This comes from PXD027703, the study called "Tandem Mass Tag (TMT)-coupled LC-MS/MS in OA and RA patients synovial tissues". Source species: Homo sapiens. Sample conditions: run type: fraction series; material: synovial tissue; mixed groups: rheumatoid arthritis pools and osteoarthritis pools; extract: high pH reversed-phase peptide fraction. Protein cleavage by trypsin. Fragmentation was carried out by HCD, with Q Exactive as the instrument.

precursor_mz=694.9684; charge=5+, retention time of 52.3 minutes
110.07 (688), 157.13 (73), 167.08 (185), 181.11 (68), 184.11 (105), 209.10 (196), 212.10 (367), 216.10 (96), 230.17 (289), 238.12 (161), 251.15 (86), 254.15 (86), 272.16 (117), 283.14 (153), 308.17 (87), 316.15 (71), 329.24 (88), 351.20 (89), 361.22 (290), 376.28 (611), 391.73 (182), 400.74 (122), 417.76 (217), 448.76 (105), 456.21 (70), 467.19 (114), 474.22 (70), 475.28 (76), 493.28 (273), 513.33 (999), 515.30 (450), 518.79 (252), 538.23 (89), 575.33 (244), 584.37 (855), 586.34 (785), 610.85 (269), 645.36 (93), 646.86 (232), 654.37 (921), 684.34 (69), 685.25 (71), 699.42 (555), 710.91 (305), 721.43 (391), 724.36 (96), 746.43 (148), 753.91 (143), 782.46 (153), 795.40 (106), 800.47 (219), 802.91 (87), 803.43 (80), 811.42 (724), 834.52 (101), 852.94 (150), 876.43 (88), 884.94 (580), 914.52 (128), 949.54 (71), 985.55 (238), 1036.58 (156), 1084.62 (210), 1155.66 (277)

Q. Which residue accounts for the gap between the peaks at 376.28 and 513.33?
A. The interval measures 137.05 and matches histidine (H), residue mass 137.06.

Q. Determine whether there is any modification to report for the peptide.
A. Yep: a TMT 6/10/11-plex tag on the N-terminus, oxidation on M15 and a TMT 6/10/11-plex tag on K29.

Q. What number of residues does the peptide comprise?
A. Residue count: 29.

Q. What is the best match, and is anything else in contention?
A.
  [TMT6plex]-VADALTNAVAHVDDM[Oxidation]PNALSALSDLHAHK[TMT6plex], 99%

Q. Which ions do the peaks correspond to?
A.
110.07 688 H immonium
157.13 73 n/a
167.08 185 n/a
181.11 68 AH-28 internal
184.11 105 PN-28 internal
209.10 196 AH internal
212.10 367 PN internal
216.10 96 TN internal
230.17 289 tag ion
238.12 161 n/a
251.15 86 LH internal
254.15 86 ALS-18 internal
272.16 117 ALS internal
283.14 153 PNA internal
308.17 87 VAH internal
316.15 71 LSD internal
329.24 88 b1
351.20 89 n/a
361.22 290 y4^2+
376.28 611 y1
391.73 182 n/a
400.74 122 n/a
417.76 217 y5^2+
448.76 105 n/a
456.21 70 n/a
467.19 114 HVDD internal
474.22 70 n/a
475.28 76 y6^2+
493.28 273 n/a
513.33 999 y2
515.30 450 b3
518.79 252 y7^2+
538.23 89 n/a
575.33 244 y8^2+
584.37 855 y3
586.34 785 b4
610.85 269 y9^2+
645.36 93 y10-18^2+
646.86 232 b11^2+
654.37 921 y10^2+
684.34 69 n/a
685.25 71 n/a
699.42 555 b5
710.91 305 y11^2+
721.43 391 y4
724.36 96 n/a
746.43 148 y12^2+
753.91 143 b13^2+
782.46 153 b6-18
795.40 106 n/a
800.47 219 b6
802.91 87 b14-17^2+
803.43 80 n/a
811.42 724 b14^2+
834.52 101 y5
852.94 150 n/a
876.43 88 b15-17^2+
884.94 580 b15^2+
914.52 128 b7
949.54 71 y6
985.55 238 b8
1036.58 156 y7
1084.62 210 b9
1155.66 277 b10

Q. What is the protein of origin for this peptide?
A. Hemoglobin subunit alpha (HBA1, P69905), residues 63 to 91.

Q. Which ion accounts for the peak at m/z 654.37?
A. m/z 654.37 is identified as y10^2+, representing the last 10 residues (SALSDLHAHK), charge 2+.

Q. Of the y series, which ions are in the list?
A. y1, y2, y3, y4, y5, y6, y7, y8, y9, y10, y11 and y12.

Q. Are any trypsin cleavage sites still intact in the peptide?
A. No.